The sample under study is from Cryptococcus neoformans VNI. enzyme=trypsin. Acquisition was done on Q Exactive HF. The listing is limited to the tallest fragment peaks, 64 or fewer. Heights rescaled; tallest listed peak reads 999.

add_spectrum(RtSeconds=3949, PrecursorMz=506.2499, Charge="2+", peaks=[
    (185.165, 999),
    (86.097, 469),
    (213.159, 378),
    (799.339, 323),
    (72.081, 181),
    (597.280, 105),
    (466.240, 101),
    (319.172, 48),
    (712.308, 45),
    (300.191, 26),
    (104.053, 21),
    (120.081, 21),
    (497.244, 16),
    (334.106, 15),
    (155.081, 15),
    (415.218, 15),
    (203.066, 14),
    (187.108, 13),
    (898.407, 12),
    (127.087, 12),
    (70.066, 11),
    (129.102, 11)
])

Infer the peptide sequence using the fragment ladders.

Taking the precursor at m/z 506.2499 with its charge of 2+, we get a neutral mass of 1010.485 Da.

Reading the y ions from the C-terminus, with water plus a proton (19.018) as the start:
y ion 319.172: +300.154 = a gap (residues unknown)
y ion 466.240: +147.068 = F
y ion 597.280: +131.040 = M
y ion 712.308: +115.028 = D
y ion 799.339: +87.031 = S
y ion 898.407: +99.068 = V
Going from the last y ion to the whole peptide (MH+): 113.09 = L/I

b series (read from the N-terminus; start 1.007, a proton):
b2 213.159: +212.152 = tentatively L/I + V, order unknown
b3 300.191: +87.032 = S
b4 415.218: +115.027 = D

These steps get as far as LVSDMF[gap 300.154], leaving the gaps open. Read L as L or I.

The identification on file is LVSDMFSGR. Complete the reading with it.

300.154 Da is SGR, whose residues add up to 300.155.
Peptide mass: 1010.486 Da (calculated).

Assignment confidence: 99%
Annotated peaks:
m/z 319.172: y3
m/z 466.240: y4
m/z 597.280: y5
m/z 712.308: y6
m/z 799.339: y7
m/z 898.407: y8
m/z 213.159: b2
m/z 300.191: b3
m/z 415.218: b4
m/z 185.165: a2
m/z 497.244: p-H2O^2+
m/z 187.108: internal VS
m/z 203.066: internal SD
m/z 334.106: internal SDM
m/z 72.081: Imm-V
m/z 86.097: Imm-L/I
m/z 104.053: Imm-M
m/z 120.081: Imm-F